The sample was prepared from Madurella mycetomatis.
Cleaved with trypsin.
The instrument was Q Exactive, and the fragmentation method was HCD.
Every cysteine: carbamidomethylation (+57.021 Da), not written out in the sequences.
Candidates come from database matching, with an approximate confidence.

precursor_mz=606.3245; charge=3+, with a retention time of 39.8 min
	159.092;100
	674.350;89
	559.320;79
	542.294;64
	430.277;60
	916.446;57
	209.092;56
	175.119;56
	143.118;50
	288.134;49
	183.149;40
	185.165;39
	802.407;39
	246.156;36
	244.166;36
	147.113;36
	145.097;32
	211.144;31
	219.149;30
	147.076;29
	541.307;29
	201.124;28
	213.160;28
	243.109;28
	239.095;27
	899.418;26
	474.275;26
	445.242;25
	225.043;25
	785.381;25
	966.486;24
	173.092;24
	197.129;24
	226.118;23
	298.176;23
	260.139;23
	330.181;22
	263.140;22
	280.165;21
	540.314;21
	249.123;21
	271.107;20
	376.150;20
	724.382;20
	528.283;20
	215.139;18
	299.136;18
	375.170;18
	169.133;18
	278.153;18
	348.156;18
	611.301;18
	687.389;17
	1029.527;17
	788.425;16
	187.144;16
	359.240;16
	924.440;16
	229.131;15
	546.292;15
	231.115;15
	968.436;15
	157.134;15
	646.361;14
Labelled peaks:
ion	m/z
y1 +R	175.119
y2 +A	246.156
y3 +I	359.240
y4 +A	430.277
y5 +E	559.320
y5(2+)	280.165
y6 +D	674.350
y7 +Q	802.407
y8 +N	916.446
y9 +L	1029.527
b5	540.314
b6 +F	687.389
b7 +T	788.425
y2-NH3	229.131
y5-H2O	541.307
y5-NH3	542.294
y7-NH3	785.381
y8-NH3	899.418
b2-NH3	226.118
int(PLS)	298.176
int(PLSF)	445.242
int(PLSFT)	546.292
Top hit: NKPLSFTLNQDEAIAR
Reliability: near certain
Competing matches: none in contention
Chemical formula: C79H129N23O26
Calculated mass: 1815.9479 Da
Mass error: +2.1 ppm
Intensity explained: 40%
Backbone bonds with an ion: 11 of 15
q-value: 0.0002
Organism: Madurella mycetomatis
Peptide ends: one end was not made by the enzyme